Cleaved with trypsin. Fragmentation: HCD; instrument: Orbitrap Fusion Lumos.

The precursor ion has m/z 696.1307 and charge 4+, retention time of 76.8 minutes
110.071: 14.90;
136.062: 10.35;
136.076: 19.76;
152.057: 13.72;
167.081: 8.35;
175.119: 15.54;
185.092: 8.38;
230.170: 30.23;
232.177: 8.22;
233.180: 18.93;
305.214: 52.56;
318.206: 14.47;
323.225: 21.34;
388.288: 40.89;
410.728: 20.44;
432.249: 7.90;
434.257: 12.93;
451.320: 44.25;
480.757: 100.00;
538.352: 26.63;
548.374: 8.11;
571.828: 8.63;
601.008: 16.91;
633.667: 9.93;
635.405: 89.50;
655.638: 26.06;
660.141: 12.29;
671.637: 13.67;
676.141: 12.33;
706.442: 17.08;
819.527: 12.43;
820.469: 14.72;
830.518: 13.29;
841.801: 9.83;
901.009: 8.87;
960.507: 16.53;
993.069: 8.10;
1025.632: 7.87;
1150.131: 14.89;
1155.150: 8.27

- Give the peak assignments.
  y1 451.320, y2 538.352, y3 635.405, y3++ 318.206, y4 706.442, y5 819.527, b1 434.257, b4++ 410.728, b6-H3PO4 960.507, b6-H3PO4++ 480.757, prec-H3PO4++++ 671.637, int. PS-H2O 167.081, int. PS 185.092, whole tag 305.214

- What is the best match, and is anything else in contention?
  (tmtpro)-ETERAS(ph)PIK(tmtpro)M(ox)DLAPSK(tmtpro)
Confidence: very high, 98%
Other possibilities: none found

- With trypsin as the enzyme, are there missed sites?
  2, namely after R4 and K9.